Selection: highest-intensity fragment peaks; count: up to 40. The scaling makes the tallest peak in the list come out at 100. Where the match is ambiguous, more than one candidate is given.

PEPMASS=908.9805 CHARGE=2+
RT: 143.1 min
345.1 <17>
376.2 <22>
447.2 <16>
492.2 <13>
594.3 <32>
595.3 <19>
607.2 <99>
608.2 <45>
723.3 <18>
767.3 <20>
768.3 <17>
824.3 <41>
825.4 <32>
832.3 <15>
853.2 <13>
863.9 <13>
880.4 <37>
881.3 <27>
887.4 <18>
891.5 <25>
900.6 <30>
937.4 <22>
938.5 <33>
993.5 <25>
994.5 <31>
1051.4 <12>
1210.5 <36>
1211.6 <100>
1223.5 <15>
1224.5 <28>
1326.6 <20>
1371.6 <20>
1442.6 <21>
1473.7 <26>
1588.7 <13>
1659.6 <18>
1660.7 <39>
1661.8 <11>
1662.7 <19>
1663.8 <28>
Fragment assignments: {"b3": 607.2, "b3 13C": 608.2, "y5": 824.3, "b5": 880.4, "y8": 1210.5, "y3": 594.3, "b5 13C": 881.3, "b6": 993.5, "y1": 376.2, "y6": 937.4, "b4": 767.3, "y4": 723.3, "b1": 345.1, "y2": 447.2, "b8": 1223.5, "b2": 492.2}
Putative peptide: (tmt)-DFDC(cam)IITEFAK(tmt) [99%]
PTMs: a TMT 6/10/11-plex tag on the N-terminus, carbamidomethylation on C4 and a TMT 6/10/11-plex tag on K11
Mass error: -1.0 ppm
Backbone bonds with an ion: 10 of 10
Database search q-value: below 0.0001

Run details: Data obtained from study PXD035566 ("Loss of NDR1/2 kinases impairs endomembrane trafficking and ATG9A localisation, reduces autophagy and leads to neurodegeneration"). The biological material was derived from Mus musculus. Conditions of this sample: strain: C57BL/6J background; material: hippocampus; time: postnatal day 20; extract: total proteome (phospho-enrichment flow-through), high-pH reversed-phase fraction; tmt mix: 5 control and 5 Ndr1/2 double knockout hippocampi; fraction: high-pH fraction 4. Proteins were subjected to digestion with trypsin. How were the spectra acquired? On Orbitrap Eclipse, using CID. Fragment m/z values are accurate only to about 0.5.